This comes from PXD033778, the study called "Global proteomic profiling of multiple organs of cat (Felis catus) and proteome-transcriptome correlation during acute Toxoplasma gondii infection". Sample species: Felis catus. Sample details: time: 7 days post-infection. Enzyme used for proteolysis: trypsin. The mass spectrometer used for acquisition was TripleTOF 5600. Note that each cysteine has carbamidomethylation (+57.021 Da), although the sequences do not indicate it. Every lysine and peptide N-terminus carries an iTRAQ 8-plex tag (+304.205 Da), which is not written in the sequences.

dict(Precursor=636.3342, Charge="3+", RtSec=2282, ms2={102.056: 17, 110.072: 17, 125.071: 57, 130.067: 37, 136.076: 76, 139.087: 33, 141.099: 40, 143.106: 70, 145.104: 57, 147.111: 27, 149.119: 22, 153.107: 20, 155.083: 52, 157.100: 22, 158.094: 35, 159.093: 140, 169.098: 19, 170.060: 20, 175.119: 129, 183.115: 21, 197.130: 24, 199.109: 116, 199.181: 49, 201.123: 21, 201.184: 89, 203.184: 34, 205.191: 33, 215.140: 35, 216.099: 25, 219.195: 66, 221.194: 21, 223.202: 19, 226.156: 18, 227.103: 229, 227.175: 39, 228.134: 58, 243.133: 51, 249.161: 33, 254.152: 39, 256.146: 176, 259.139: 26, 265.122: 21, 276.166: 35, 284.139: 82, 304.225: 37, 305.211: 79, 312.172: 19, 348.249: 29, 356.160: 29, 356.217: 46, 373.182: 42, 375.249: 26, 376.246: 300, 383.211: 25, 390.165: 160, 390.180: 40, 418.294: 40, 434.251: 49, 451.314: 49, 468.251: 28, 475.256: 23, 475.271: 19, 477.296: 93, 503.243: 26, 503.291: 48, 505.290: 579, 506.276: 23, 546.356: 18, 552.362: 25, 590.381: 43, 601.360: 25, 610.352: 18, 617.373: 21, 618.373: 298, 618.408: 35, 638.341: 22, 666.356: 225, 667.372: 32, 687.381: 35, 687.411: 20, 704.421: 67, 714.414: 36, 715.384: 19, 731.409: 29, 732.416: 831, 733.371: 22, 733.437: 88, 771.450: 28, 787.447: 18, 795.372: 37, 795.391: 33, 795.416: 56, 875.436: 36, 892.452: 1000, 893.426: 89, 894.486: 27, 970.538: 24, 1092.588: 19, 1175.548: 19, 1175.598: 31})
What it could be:
  AELNPWPEYINTR, secure
Theoretical neutral mass: 1905.9892 Da
Precursor mass error: -4.4 ppm
Share of listed intensity explained: 70%
Cleavages seen: 10 of 12
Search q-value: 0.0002
Organism: Felis catus
Observed mass: 1905.981 Da
Peak identities: 102.056 -> imm(E); 136.076 -> imm(Y); 158.094 -> y1-17; 159.093 -> imm(W); 175.119 -> y1; 199.109 -> int(PE-28); 216.099 -> int(NT); 227.103 -> int(PE); 228.134 -> int(LN); 243.133 -> int(EL); 256.146 -> int(PW-28); 259.139 -> y2-17; 276.166 -> y2; 284.139 -> int(PW); 305.211 -> whole tag; 348.249 -> a1; 373.182 -> y3-17; 376.246 -> b1; 390.165 -> int(PEY); 477.296 -> a2; 503.291 -> y4; 505.290 -> b2; 590.381 -> a3; 618.373 -> b3; 666.356 -> y5; 704.421 -> a4; 714.414 -> b4-18; 715.384 -> b4-17; 732.416 -> b4; 795.391 -> y6; 875.436 -> y7-17; 892.452 -> y7; 1175.598 -> y9